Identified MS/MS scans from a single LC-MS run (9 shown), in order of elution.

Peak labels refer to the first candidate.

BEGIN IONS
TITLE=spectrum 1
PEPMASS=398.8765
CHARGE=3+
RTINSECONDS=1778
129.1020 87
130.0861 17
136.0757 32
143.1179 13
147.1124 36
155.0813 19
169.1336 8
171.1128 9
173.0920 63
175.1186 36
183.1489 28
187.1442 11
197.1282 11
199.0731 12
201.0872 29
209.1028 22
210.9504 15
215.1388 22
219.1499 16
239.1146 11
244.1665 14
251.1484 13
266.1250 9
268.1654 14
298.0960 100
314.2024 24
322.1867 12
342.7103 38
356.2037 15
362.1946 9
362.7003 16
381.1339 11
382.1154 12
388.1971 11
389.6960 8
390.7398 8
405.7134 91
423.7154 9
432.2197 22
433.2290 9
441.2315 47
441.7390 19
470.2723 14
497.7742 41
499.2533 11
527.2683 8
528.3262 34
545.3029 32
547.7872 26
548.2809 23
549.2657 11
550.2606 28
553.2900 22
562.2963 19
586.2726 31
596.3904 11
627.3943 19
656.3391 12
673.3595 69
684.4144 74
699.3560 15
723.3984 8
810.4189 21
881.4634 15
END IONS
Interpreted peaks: 175.1186 -> y(1) +R | 432.2197 -> y(3) +QE | 545.3029 -> y(4) +L | 673.3595 -> y(5) +Q | 810.4189 -> y(6) +H | 405.7134 -> y(6)++ | 881.4634 -> y(7) +A | 441.2315 -> y(7)++ | 497.7742 -> y(8)++ +I | 562.2963 -> y(9)++ +E | 201.0872 -> b(2) +AE | 656.3391 -> y(5)-NH3 | 553.2900 -> y(9)-H2O++ | 173.0920 -> a(2) | 322.1867 -> internal IAH | 499.2533 -> internal QLQE
Plausible peptides:
#1 AEIAHQLQER, 99%

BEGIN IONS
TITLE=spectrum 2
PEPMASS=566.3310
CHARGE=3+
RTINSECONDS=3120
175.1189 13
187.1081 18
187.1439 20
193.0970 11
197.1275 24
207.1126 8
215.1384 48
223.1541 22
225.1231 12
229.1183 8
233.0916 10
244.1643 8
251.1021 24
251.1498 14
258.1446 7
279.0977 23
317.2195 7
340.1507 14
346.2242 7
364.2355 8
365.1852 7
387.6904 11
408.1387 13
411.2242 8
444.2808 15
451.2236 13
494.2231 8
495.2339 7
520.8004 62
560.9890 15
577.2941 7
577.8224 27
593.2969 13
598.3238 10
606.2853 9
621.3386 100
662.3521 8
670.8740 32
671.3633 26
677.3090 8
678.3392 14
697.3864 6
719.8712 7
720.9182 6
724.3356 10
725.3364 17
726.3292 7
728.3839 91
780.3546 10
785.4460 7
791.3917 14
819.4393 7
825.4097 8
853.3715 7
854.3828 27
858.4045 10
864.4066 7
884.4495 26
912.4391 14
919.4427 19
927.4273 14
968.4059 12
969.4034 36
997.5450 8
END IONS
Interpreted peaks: 444.2808 -> y(4) | 258.1446 -> b(2) +KE | 598.3238 -> b(6) | 697.3864 -> b(7) +V | 577.8224 -> b(11)++
Plausible peptides:
#1 KESGPVVETVKVPLSK, 90%
Probably mixed in: YDEMVESMK (2+), giving 279.0977 -> b(2) | 365.1852 -> y(3) | 408.1387 -> b(3) | 494.2231 -> y(4) | 593.2969 -> y(5) | 724.3356 -> y(6) | 968.4059 -> y(8)

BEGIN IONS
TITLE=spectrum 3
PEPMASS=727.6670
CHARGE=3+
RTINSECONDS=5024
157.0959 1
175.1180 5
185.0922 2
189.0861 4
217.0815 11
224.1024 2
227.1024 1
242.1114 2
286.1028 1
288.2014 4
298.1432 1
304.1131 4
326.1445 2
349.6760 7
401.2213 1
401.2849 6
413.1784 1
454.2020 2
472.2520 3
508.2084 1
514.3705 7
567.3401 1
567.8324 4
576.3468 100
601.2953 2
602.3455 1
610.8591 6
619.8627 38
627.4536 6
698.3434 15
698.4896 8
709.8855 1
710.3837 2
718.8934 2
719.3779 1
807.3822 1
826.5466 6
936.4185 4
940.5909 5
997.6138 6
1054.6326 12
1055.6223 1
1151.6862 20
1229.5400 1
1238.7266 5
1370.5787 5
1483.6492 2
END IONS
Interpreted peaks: 175.1180 -> y(1) +R | 401.2213 -> y(3) +PE | 472.2520 -> y(4) +A | 601.2953 -> y(5) +E | 698.3434 -> y(6) +P | 349.6760 -> y(6)++ | 807.3822 -> b(7) | 936.4185 -> b(8) +E | 1370.5787 -> b(12) | 1483.6492 -> b(13) +I
Plausible peptides:
#1 KEDGTLYEFGDDIPEAPER, 90%
Probably mixed in: SESPGGNQALLLLR (2+), giving 217.0815 -> b(2) | 288.2014 -> y(2) | 304.1131 -> b(3) | 401.2849 -> y(3) | 514.3705 -> y(4) | 627.4536 -> y(5) | 698.4896 -> y(6) | 826.5466 -> y(7) | 940.5909 -> y(8) | 997.6138 -> y(9) | 1054.6326 -> y(10) | 1151.6862 -> y(11)

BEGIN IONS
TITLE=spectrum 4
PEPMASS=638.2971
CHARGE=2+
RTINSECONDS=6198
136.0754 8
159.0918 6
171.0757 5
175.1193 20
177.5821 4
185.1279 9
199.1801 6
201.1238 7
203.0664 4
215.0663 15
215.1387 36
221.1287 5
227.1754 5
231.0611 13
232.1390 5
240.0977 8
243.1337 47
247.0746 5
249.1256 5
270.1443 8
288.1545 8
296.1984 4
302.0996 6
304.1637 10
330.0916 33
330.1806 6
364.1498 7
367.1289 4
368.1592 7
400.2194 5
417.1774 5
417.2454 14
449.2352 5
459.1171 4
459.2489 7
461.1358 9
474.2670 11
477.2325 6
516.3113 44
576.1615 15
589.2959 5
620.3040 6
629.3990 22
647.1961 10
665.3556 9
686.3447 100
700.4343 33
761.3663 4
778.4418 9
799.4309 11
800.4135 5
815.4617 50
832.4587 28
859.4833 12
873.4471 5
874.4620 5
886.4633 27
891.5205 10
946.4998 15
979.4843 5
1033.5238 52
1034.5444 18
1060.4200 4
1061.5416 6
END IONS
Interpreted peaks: 175.1193 -> y(1) +R | 304.1637 -> y(2) +E | 417.2454 -> y(3) +L | 516.3113 -> y(4) +V | 629.3990 -> y(5) +I | 700.4343 -> y(6) +A | 815.4617 -> y(7) +D | 946.4998 -> y(8) +M | 1061.5416 -> y(9) +D | 215.0663 -> b(2) +[Acetyl]-GD | 330.0916 -> b(3) +D | 461.1358 -> b(4) +M | 576.1615 -> b(5) +D | 647.1961 -> b(6) +A | 400.2194 -> y(3)-NH3 | 302.0996 -> a(3)
Plausible peptides:
#1 [Acetyl]-GDDMDAIVLER, 99%
Probably mixed in: IEFSLPDLEGR (2+), giving 232.1390 -> y(2) | 243.1337 -> b(2) | 474.2670 -> y(4) | 477.2325 -> b(4) | 589.2959 -> y(5) | 686.3447 -> y(6) | 799.4309 -> y(7) | 886.4633 -> y(8)

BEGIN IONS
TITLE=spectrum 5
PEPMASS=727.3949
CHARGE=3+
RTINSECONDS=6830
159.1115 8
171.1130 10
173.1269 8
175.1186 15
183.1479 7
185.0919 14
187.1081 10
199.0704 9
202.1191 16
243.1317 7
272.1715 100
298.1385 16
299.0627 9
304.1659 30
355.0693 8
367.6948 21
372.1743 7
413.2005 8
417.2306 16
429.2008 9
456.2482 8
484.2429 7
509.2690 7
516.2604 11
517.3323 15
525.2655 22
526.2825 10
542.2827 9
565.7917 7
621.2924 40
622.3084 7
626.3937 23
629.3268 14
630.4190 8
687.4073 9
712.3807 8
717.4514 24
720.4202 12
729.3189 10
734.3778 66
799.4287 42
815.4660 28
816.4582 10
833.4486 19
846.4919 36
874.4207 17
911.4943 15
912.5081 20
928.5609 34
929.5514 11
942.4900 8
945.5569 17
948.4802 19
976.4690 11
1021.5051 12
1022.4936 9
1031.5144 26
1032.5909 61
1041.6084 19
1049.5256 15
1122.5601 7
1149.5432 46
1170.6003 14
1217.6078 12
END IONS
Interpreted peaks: 517.3323 -> y(5) | 630.4190 -> y(6) +L | 717.4514 -> y(7) +S | 846.4919 -> y(8) +E | 945.5569 -> y(9) +V | 1032.5909 -> y(10) +S | 621.2924 -> b(6) | 734.3778 -> b(7) +I | 367.6948 -> b(7)++ | 833.4486 -> b(8) +V | 417.2306 -> b(8)++ | 948.4802 -> b(9) +D | 1049.5256 -> b(10) +T | 525.2655 -> b(10)++ | 1031.5144 -> b(10)-H2O | 516.2604 -> b(10)-H2O++ | 565.7917 -> b(11)-H2O++ | 1217.6078 -> b(12)-H2O
Plausible peptides:
#1 HSEGPLIVDTVSVESLSALVK, 99%

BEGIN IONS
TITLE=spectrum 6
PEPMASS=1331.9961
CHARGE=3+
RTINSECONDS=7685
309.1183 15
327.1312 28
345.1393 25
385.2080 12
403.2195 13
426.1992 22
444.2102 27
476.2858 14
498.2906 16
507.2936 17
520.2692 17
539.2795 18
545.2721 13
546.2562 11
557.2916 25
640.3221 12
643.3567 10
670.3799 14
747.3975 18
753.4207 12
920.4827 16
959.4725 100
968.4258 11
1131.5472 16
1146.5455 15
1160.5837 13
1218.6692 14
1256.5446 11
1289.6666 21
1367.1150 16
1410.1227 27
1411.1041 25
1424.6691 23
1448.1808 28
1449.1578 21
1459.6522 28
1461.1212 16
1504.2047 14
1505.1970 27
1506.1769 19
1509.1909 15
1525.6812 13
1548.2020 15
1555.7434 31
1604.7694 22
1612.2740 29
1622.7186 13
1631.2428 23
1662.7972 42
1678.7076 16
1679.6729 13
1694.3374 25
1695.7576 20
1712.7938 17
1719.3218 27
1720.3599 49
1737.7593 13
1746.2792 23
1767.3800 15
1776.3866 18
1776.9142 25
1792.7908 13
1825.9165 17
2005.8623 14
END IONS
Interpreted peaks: 520.2692 -> y(5) | 747.3975 -> y(7) +NI | 959.4725 -> y(9) +PD | 1131.5472 -> y(11) +GD | 1678.7076 -> y(15) | 2005.8623 -> y(18) +TLL | 1448.1808 -> y(26)++ | 1505.1970 -> y(27)++ +N | 1555.7434 -> y(28)++ +T | 1612.2740 -> y(29)++ +L | 1662.7972 -> y(30)++ +T | 1719.3218 -> y(31)++ +L | 345.1393 -> b(3) +ESQ | 444.2102 -> b(4) +V | 557.2916 -> b(5) +L | 670.3799 -> b(6) +L | 1767.3800 -> y(32)-NH3++ | 327.1312 -> b(3)-H2O | 426.1992 -> b(4)-H2O | 539.2795 -> b(5)-H2O | 753.4207 -> b(7)-H2O
Plausible peptides:
#1 ESQVLLTLTNPVENLTHVTLLEC[Carbamidomethyl]EEGDPDNINSTAK, 90%

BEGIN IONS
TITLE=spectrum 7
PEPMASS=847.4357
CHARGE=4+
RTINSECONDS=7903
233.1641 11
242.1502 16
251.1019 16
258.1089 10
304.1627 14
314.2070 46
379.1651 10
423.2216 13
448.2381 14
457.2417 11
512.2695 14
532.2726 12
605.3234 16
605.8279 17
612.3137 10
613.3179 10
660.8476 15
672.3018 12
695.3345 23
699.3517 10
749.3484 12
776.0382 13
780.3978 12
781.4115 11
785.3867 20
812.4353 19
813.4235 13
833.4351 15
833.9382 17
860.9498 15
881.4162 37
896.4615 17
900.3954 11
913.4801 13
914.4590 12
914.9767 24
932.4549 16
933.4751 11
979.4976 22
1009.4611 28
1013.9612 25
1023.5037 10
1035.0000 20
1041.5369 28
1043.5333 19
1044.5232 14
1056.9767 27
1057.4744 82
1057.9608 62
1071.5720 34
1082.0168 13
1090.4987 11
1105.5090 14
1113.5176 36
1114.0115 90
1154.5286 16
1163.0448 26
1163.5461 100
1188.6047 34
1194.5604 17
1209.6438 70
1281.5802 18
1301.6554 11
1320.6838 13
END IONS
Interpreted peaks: 1209.6438 -> y(11) | 605.3234 -> y(11)++ | 833.4351 -> y(15)++ | 914.9767 -> y(16)++ +Y | 979.4976 -> y(17)++ +E | 1043.5333 -> y(18)++ +Q | 612.3137 -> b(5) | 699.3517 -> b(6) +S | 812.4353 -> b(7) +L | 913.4801 -> b(8) +T | 457.2417 -> b(8)++ | 1041.5369 -> b(9) +Q | 1188.6047 -> b(10) +F | 933.4751 -> b(24)+++ | 1320.6838 -> y(12)-NH3 | 660.8476 -> y(12)-NH3++ | 781.4115 -> y(14)-NH3++ | 1035.0000 -> y(18)-NH3++ | 448.2381 -> b(8)-H2O++ | 512.2695 -> b(9)-H2O++ | 314.2070 -> internal ISL | 605.8279 -> y(11)++ M+1 | 833.9382 -> y(15)++ M+1
Plausible peptides:
#1 FHVDISLTQFIQEYSQLQPGDHLTDITLK, 90%
Probably mixed in: SDPLC[Carbamidomethyl]VLFLNTSGQQWYEVER (3+), giving 304.1627 -> y(2) | 532.2726 -> y(4) | 672.3018 -> b(6) | 695.3345 -> y(5) | 785.3867 -> b(7) | 881.4162 -> y(6) | 932.4549 -> b(8) | 1194.5604 -> y(9) | 1281.5802 -> y(10)

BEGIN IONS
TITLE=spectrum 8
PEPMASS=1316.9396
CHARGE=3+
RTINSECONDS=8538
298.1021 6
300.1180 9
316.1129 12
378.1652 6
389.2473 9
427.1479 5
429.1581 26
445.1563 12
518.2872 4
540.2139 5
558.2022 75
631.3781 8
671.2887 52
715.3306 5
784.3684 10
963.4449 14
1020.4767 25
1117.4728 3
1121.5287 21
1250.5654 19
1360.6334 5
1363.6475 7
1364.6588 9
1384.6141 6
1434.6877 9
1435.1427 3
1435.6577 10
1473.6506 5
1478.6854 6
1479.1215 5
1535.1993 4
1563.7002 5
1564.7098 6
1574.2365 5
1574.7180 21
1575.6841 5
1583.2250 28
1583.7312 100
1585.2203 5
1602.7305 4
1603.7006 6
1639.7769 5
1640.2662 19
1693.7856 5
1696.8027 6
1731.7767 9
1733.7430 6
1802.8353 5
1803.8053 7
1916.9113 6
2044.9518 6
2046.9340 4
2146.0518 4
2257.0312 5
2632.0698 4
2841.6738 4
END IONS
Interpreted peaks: 389.2473 -> y(3) +TLR | 518.2872 -> y(4) +E | 631.3781 -> y(5) +L | 963.4449 -> y(8) +GC[Carbamidomethyl]D | 1020.4767 -> y(9) +G | 1121.5287 -> y(10) +T | 1250.5654 -> y(11) +E | 1363.6475 -> y(12) +L | 1434.6877 -> y(13) +A | 1583.2250 -> y(29)++ | 1639.7769 -> y(30)++ +L | 300.1180 -> b(3) +[Acetyl]-AEG | 429.1581 -> b(4) +E | 558.2022 -> b(5) +E | 671.2887 -> b(6) +L | 784.3684 -> b(7) +L | 2257.0312 -> b(21) | 1574.2365 -> y(29)-H2O++ | 1574.7180 -> y(29)-NH3++ | 298.1021 -> internal EGE-H2O | 316.1129 -> internal EGE | 445.1563 -> internal EGEE | 1364.6588 -> y(12) M+1 | 1583.7312 -> y(29)++ M+1 | 1640.2662 -> y(30)++ M+1
Plausible peptides:
#1 [Acetyl]-AEGEELLPLSTSGGDSWEKDLEEALETGGC[Carbamidomethyl]DLETLR, 90%

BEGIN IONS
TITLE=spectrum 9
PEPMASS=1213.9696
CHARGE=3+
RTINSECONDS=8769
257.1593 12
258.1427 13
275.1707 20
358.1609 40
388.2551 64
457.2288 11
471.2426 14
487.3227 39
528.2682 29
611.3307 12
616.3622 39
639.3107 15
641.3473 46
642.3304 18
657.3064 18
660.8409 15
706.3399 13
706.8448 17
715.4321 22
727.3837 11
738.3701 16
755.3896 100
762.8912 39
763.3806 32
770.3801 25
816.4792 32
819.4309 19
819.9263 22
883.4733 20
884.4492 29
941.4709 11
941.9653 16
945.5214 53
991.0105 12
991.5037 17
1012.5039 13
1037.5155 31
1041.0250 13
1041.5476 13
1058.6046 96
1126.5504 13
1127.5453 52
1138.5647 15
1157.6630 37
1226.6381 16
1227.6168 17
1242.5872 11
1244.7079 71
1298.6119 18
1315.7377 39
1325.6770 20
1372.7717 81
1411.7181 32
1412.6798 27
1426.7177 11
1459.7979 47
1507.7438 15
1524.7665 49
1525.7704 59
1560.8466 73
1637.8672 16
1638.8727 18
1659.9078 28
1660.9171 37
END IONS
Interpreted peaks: 275.1707 -> y(2) +QK | 388.2551 -> y(3) +L | 487.3227 -> y(4) +V | 616.3622 -> y(5) +E | 715.4321 -> y(6) +V | 816.4792 -> y(7) +T | 945.5214 -> y(8) +E | 1058.6046 -> y(9) +L | 1157.6630 -> y(10) +V | 1244.7079 -> y(11) +S | 1315.7377 -> y(12) +A | 1372.7717 -> y(13) +G | 1459.7979 -> y(14) +S | 1560.8466 -> y(15) +T | 1659.9078 -> y(16) +V | 528.2682 -> b(5) | 641.3473 -> b(6) +I | 755.3896 -> b(7) +N | 1037.5155 -> b(10) +PGQ | 1138.5647 -> b(11) +T | 1298.6119 -> b(12) +C[Carbamidomethyl] | 1524.7665 -> b(14) +LI | 1637.8672 -> b(15) +I | 257.1593 -> y(2)-H2O | 258.1427 -> y(2)-NH3 | 738.3701 -> b(7)-NH3 | 1507.7438 -> b(14)-NH3 | 358.1609 -> internal IED | 457.2288 -> internal IEDV | 471.2426 -> internal IIED | 1525.7704 -> b(14) M+1 | 1638.8727 -> b(15) M+1 | 1660.9171 -> y(16) M+1
Plausible peptides:
#1 LVEGEINPGQTC[Carbamidomethyl]LIIEDVVTSGASVLETVEVLQK, 99%

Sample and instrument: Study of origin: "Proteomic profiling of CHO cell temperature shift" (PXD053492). This sample is of Cricetulus griseus origin. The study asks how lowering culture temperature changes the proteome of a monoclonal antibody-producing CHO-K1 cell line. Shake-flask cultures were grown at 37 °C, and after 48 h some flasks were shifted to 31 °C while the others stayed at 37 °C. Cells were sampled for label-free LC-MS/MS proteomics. Sample details: strain: CHO-K1 (monoclonal antibody producing); material: cells; medium: SFM-II; treatment: 37 °C (no shift). The enzyme used for digestion was trypsin. How were the spectra acquired? On Orbitrap Eclipse, using HCD.